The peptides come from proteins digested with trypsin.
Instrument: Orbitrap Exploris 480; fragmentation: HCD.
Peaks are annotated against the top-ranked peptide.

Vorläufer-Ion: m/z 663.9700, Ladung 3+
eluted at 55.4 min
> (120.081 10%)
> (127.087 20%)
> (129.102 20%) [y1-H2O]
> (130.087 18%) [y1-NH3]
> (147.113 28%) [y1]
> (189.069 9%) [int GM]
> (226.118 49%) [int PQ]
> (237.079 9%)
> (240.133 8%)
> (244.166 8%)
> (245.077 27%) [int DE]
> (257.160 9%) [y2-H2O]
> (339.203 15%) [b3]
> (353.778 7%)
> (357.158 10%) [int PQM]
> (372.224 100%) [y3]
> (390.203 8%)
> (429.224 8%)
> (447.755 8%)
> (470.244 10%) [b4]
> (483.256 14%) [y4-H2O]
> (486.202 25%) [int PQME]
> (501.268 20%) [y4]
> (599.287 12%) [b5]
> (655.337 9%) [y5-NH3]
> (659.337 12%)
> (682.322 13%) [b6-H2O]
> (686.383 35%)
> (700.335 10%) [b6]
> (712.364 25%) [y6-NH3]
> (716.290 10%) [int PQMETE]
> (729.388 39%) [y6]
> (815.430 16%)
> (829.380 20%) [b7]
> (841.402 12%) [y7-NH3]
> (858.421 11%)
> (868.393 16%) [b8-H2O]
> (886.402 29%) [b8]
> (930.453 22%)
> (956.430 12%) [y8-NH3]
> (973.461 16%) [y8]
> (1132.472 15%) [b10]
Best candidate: LPQMETEGMDEGK[+43.0058]EPQK (prob. 0.85)
PTMs: carbamylation on K13
Calculated mass: 1988.8819 Da
Share of listed intensity explained: 76%
Precursor neutral mass: 1988.888 Da